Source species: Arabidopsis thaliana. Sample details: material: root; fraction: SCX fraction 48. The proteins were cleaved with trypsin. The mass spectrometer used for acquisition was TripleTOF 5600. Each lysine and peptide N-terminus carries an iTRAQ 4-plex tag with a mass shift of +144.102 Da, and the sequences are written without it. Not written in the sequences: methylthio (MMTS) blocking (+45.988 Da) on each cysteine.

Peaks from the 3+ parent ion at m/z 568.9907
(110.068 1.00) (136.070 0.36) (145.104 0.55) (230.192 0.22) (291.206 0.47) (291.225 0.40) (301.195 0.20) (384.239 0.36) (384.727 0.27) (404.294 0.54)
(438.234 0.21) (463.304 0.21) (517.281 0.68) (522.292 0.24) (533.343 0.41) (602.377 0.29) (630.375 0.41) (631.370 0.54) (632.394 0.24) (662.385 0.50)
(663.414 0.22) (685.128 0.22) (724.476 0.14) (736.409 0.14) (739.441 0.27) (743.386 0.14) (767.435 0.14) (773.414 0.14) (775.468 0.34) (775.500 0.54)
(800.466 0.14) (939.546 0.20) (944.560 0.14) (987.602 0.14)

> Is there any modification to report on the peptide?
No reportable modification.

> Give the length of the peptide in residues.
A total of 11 residues.

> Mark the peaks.
404.294 (y2), 533.343 (y3), 662.385 (y4), 775.468 (y5), 630.375 (b4), 767.435 (b5), 522.292 (b7^2), 602.377 (a4), 739.441 (a5)

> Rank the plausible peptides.
- LMQLHYLEELK | 0.99